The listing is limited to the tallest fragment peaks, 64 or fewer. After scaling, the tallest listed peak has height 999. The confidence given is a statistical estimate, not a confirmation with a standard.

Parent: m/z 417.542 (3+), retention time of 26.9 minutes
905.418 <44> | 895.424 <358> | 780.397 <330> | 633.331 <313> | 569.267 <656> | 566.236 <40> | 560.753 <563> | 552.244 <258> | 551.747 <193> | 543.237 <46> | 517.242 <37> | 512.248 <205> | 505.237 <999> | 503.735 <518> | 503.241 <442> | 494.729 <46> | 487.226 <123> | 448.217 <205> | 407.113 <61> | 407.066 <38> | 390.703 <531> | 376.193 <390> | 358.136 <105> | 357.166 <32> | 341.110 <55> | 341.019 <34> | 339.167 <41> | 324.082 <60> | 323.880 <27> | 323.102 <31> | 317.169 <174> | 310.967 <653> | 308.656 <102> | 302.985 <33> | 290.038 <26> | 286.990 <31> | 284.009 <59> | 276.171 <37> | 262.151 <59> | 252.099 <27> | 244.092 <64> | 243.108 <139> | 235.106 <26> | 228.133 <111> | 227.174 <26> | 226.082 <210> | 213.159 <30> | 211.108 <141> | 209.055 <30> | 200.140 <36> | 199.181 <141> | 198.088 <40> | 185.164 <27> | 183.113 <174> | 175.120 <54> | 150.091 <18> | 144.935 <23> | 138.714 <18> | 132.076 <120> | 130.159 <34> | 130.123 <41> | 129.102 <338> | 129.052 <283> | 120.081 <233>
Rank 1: LNQDFKENSR
Assignment confidence: 99%
Calculated mass: 1249.6051 Da
Matched intensity: 67%
Organism: Homo sapiens
Stretches of unproven order: none
Fragment matches: {"120.08": "imm. F", "175.12": "y1", "200.14": "a2", "211.11": "b2-NH3", "228.13": "b2", "243.11": "int. NQ", "244.09": "int. QD", "262.15": "y2", "276.17": "int. FK", "308.66": "y5-NH3²⁺", "317.17": "y5²⁺", "339.17": "b3-NH3", "358.14": "int. NQD", "376.19": "y3", "390.70": "y6²⁺", "448.22": "y7²⁺", "487.23": "y4-H2O", "503.24": "y8-H2O²⁺", "503.74": "y8-NH3²⁺", "505.24": "y4", "512.25": "y8²⁺", "560.75": "y9-NH3²⁺", "569.27": "y9²⁺", "633.33": "y5", "780.40": "y6", "895.42": "y7"}

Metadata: Sample origin: Homo sapiens. MS2 fragmentation method: HCD.